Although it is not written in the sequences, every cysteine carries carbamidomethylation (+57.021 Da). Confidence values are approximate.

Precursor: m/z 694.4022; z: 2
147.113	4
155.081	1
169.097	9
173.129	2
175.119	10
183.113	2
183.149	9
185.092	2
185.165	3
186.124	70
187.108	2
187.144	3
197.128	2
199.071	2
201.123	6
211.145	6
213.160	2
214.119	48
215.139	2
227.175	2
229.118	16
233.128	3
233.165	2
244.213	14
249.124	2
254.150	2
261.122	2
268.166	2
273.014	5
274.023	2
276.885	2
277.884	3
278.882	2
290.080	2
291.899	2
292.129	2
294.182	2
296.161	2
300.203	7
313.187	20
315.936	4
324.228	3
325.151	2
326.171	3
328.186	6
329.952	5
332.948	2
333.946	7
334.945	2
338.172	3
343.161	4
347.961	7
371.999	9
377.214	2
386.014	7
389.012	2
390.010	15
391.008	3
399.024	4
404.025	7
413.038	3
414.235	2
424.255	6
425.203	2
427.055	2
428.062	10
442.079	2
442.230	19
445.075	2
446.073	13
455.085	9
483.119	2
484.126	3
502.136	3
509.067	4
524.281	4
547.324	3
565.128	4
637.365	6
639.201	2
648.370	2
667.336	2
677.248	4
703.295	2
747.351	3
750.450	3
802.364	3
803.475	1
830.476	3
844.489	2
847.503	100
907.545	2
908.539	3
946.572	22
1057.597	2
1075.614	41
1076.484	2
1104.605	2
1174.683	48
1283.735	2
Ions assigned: 175.119: y1+ +R, 377.214: y3+ +TT, 524.281: y4+ +F, 637.365: y5+ +I, 750.450: y6+ +I, 847.503: y7+ +P, 424.255: y7++, 946.572: y8+ +V, 1075.614: y9+ +E, 1174.683: y10+ +V, 214.119: b2+ +NV, 313.187: b3+ +V, 442.230: b4+ +E, 830.476: y7-NH3+, 1057.597: y9-H2O+, 296.161: b3-NH3+, 425.203: b4-NH3+, 186.124: a2+, 414.235: a4+, 183.149: internal PI-CO, 197.128: internal VP, 201.123: internal VE-CO, 211.145: internal PI, 227.175: internal II, 229.118: internal VE, 249.124: internal FT, 324.228: internal PII, 326.171: internal EVP, 328.186: internal VVE
Proposed sequence: NVVEVPIIFTTR
Confidence: 99%
Calculated mass: 1386.7871 Da
Cleavages seen: 9 of 11
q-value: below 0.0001
Source protein: Dolichol-phosphate mannosyltransferase subunit 1 (EHI_054260, C4M6U0)
Residues the ladder does not order: N1-V2

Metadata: The sample was sourced from Entamoeba histolytica HM-1:IMSS. Conditions of this sample: strain: HM-1:IMSS; material: trophozoites; genotype: HA-EhRacM overexpression; treatment: DSP crosslinking; medium: BIS medium; extract: anti-HA co-immunoprecipitation eluate. The protease here was trypsin. Recorded on Orbitrap Fusion Lumos.